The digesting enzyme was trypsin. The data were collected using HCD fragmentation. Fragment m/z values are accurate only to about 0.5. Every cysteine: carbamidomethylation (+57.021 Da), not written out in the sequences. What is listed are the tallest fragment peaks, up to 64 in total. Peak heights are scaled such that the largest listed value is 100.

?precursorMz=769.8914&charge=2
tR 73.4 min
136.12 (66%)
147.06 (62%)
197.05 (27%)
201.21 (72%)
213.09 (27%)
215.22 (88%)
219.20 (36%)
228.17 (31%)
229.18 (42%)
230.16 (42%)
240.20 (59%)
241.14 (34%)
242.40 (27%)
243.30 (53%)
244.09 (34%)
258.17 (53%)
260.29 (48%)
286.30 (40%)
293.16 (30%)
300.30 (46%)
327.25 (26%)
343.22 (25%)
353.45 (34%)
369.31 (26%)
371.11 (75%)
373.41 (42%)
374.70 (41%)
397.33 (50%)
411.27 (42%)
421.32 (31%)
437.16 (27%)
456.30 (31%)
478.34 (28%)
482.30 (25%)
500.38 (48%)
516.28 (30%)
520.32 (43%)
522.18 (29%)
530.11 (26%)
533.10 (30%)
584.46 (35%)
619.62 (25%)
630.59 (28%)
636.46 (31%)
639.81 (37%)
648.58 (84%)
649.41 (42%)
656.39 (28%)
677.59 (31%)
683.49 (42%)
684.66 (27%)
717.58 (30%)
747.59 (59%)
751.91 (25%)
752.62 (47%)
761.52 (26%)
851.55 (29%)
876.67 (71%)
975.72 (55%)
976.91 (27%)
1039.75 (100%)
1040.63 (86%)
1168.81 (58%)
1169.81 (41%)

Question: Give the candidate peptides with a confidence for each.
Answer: LEQEYEVQM[+15.9949]ILK (0.99)

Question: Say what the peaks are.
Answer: 147.06 = y1, 260.29 = y2, 373.41 = y3, 520.32 = y4, 648.58 = y5, 747.59 = y6, 374.70 = y6++, 876.67 = y7, 1039.75 = y8, 1168.81 = y9, 243.30 = b2, 500.38 = b4, 242.40 = y2-H2O, 630.59 = y5-H2O, 482.30 = b4-H2O, 215.22 = a2, 343.22 = a3, 136.12 = immonium Y, 649.41 = y5 iso1, 1169.81 = y9 iso1

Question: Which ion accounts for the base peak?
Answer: The identity of the m/z 1039.75 peak is y8: the last 8 residues (YEVQMILK), charge 1+.